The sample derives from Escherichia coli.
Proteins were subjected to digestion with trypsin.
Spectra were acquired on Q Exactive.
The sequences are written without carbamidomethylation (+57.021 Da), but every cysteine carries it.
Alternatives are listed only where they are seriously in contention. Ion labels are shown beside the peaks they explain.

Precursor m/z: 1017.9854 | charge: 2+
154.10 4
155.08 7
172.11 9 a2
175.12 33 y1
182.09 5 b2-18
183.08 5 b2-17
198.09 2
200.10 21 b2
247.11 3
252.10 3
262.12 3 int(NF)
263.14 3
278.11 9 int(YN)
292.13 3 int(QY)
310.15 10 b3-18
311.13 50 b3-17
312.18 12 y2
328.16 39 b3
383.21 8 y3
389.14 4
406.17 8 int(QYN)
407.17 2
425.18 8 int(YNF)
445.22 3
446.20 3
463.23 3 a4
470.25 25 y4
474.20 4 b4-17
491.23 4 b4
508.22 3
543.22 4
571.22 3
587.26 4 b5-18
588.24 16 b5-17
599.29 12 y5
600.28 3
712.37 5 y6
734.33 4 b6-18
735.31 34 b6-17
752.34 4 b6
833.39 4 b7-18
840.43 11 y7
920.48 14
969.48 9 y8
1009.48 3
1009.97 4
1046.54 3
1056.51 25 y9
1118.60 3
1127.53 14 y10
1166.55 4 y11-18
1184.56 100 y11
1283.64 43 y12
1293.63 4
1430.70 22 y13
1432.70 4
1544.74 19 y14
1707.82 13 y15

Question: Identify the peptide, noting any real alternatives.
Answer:
1. QAQYNFVGASEQLESAHR, probability 99%

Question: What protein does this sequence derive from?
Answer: Outer membrane protein TolC (tolC, P02930), residues 326 to 343.

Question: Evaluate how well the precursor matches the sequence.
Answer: Expected m/z 1017.9850; deviation +0.4 ppm.